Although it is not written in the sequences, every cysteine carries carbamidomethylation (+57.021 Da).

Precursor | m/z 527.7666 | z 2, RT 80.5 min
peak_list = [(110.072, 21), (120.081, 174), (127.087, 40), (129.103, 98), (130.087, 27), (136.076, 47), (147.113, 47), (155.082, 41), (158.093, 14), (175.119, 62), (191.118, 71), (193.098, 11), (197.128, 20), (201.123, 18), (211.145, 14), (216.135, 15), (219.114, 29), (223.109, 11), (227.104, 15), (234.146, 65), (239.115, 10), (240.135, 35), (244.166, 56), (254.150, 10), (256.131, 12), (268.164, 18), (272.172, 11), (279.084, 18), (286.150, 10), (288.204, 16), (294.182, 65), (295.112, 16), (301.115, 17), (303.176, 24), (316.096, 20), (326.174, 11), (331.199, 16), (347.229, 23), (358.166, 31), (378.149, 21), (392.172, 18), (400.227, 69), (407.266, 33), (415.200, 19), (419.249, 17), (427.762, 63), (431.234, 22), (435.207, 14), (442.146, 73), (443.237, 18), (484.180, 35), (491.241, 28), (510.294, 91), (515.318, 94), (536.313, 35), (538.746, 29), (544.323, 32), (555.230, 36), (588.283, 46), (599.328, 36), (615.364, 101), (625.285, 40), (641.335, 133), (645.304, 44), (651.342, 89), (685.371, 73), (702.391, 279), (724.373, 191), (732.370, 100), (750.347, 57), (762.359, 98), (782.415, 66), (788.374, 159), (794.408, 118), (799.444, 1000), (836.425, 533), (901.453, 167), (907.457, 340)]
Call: FAGQDELFK
Assignment confidence: 0.99
Runners-up: -
Monoisotopic mass: 1053.5131 Da | Mass error: +5.2 ppm | Explained intensity: 30% | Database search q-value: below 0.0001 | Protein match: Ankyrin repeat domain-containing protein (BN1205_070630, B9QLU1) | Position in protein: 4-12 | Organism: Toxoplasma gondii | Measured neutral mass: 1053.519 Da | Order not shown by the fragments: G3-Q4
Interpreted peaks:
120.081	immonium F
129.103	y1-H2O
130.087	y1-NH3
147.113	y1
191.118	a2
219.114	b2
294.182	y2
301.115	internal GQD
326.174	y5++
358.166	internal DEL
407.266	y3
536.313	y4
651.342	y5
762.359	y6-NH3
836.425	y7
907.457	y8
Likely co-fragmented peptide: GPLM(+15.99)MYISK [z=2] - b2 155.082, y2 234.146, y3 347.229, b4 415.200, y4 510.294, y5 641.335, y6 788.374, y7 901.453

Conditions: The study's record names Homo sapiens and Toxoplasma gondii RH. Digestion protease: trypsin. The instrument in this experiment was Q Exactive HF.